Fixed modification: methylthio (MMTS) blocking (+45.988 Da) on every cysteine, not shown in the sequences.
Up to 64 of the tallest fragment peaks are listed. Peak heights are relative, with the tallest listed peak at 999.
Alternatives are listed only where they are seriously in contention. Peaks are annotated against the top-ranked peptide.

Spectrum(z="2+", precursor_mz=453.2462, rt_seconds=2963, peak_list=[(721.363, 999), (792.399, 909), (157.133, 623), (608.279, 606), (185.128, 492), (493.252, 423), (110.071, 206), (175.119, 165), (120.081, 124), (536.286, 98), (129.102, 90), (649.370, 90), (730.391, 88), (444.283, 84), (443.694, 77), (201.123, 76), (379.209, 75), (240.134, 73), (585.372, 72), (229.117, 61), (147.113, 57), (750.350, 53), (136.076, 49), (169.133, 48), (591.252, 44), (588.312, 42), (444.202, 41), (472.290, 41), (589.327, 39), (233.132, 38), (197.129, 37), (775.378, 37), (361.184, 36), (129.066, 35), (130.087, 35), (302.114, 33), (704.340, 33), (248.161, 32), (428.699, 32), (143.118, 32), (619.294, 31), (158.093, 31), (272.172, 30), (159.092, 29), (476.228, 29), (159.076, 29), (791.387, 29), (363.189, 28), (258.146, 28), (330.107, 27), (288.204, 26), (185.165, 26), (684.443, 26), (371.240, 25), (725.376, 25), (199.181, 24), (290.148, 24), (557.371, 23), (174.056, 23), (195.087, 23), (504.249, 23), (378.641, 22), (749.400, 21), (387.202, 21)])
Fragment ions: 120.081 -> F immonium, 157.133 -> a2, 158.093 -> y1-NH3, 175.119 -> y1, 185.128 -> b2, 201.123 -> int(ID-CO), 229.117 -> int(ID), 361.184 -> y6(2+), 379.209 -> y3, 476.228 -> y4-NH3, 493.252 -> y4, 591.252 -> y5-NH3, 608.279 -> y5, 704.340 -> y6-NH3, 721.363 -> y6, 775.378 -> y7-NH3, 792.399 -> y7
Peptide: IAIDNGFR (near certain)
Mods: none
Formula: C40H64N12O12
Precursor error: +1.3 ppm
Intensity explained: 70%
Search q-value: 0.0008
Protein match: 3-alpha-hydroxysteroid dehydrogenase (Akr1c9, P23457)

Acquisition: Sample from Rattus norvegicus. Cleavage enzyme: trypsin. Mass spectrometer Orbitrap Exploris 480, fragmentation HCD.